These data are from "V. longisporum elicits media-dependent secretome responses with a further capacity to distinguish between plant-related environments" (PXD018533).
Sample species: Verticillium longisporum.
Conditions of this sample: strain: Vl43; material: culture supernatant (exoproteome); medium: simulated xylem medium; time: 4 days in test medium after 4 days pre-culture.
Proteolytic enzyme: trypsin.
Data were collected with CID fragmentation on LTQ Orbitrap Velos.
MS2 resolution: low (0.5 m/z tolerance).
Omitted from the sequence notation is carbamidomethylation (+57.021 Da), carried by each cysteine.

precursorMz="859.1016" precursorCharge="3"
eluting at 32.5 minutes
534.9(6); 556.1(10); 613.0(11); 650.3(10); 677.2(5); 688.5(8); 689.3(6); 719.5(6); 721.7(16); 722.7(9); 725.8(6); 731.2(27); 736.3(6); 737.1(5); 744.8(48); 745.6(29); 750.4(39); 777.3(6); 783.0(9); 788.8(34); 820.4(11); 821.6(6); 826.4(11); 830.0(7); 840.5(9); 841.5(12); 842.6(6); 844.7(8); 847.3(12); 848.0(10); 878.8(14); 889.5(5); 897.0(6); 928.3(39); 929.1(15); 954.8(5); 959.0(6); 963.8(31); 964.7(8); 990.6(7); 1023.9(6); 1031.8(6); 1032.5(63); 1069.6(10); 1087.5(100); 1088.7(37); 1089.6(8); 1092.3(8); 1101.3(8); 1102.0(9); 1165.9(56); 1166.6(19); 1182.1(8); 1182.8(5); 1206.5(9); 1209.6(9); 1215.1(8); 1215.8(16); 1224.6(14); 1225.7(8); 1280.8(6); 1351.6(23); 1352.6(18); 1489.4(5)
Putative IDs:
- VLDGQHAVNAGFAAHPTAVNTEEVK	very high
Chemical formula: C112H175N33O37; Theoretical neutral mass: 2574.2827 Da; Precursor error: +0.1 ppm; Intensity explained: 67%; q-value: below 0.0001; Measured neutral mass: 2574.283 Da
Peaks accounted for: y11++ or y18-H2O+++ 613.0; b6+ 650.3; y20+++ 688.5; y6+ 719.5; y21+++ 731.2; b15++ 744.8; y22+++ 750.4; y23+++ 788.8; b8+ 820.4; y24+++ 826.4; y17++ 878.8; y8+ 889.5; y18++ 928.3; y19++ 963.8; y9+ 990.6; y20++ 1032.5; y10-H2O+ 1069.6; y10+ 1087.5; y10+ M+1 1088.7; b22++ 1101.3; b23++ 1165.9; y23++ 1182.1; b12+ 1209.6; b24++ 1215.1; y11+ 1224.6; y11+ M+1 1225.7; b14+ 1351.6; b14+ M+1 1352.6